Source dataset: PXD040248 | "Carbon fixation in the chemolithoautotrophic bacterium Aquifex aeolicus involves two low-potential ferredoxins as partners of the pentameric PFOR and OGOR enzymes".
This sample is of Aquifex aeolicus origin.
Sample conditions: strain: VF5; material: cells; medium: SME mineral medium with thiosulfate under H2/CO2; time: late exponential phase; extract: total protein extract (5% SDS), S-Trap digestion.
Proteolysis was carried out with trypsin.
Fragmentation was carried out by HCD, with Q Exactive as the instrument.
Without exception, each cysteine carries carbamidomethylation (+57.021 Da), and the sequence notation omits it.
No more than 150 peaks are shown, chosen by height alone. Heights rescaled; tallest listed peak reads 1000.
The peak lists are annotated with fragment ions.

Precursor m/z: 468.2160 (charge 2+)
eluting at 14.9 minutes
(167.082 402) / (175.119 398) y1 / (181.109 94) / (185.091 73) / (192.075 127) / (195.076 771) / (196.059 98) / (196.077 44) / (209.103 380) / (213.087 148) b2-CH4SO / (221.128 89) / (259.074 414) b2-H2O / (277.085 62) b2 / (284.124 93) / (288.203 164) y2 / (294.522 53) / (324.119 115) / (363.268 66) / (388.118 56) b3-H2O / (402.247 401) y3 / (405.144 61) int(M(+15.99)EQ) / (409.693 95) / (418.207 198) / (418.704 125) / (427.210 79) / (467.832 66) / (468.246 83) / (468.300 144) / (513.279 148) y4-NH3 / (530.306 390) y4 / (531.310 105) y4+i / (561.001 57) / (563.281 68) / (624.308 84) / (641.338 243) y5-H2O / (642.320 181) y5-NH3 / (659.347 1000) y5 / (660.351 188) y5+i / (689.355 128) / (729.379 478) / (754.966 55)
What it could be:
1. EM(+15.99)EQNLR (confidence 99%)
Formula: C36H62N12O15S; Error: -0.4 ppm; Backbone bonds with an ion: 5 of 6; Protein's organism: Homo sapiens; Observed mass: 934.417 Da; Termini: one end was not made by the enzyme; Stretches of unproven order: E1-M2